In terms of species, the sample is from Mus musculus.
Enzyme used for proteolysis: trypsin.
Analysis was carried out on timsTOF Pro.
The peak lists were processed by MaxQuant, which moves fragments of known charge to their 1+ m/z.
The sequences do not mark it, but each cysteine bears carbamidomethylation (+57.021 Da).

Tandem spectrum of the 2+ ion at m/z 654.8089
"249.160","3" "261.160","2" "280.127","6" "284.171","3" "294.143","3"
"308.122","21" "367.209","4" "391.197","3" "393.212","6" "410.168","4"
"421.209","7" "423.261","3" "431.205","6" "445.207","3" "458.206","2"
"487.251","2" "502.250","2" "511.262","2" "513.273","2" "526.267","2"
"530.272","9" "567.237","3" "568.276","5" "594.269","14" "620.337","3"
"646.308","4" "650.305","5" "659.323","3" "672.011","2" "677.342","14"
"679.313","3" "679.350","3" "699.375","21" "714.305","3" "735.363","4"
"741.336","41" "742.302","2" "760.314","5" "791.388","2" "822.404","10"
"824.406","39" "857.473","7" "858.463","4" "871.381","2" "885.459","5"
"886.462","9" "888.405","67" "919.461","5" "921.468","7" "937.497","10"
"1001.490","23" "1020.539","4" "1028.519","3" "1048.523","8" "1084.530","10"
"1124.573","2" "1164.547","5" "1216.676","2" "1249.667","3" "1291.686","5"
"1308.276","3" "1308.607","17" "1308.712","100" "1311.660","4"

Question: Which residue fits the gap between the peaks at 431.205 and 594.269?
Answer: The residue matching the gap of 163.064 is tyrosine (Y), residue mass 163.063.

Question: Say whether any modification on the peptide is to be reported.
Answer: Yes, it bears oxidation on M8.

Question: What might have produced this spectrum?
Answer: SGYIFFYM(ox)HK
Estimated confidence: 99%

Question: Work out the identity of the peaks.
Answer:
284.171,y2 +HK
431.205,y3 +M(ox)
594.269,y4 +Y
741.336,y5 +F
888.405,y6 +F
1001.490,y7 +I
1164.547,y8 +Y
308.122,b3 +SGY
421.209,b4 +I
568.276,b5 +F
367.209,y3-CH4SO
530.272,y4-CH4SO
677.342,y5-CH4SO
824.406,y6-CH4SO
871.381,y6-NH3
937.497,y7-CH4SO
280.127,a3
393.212,a4
1308.607,precursor
458.206,int FFY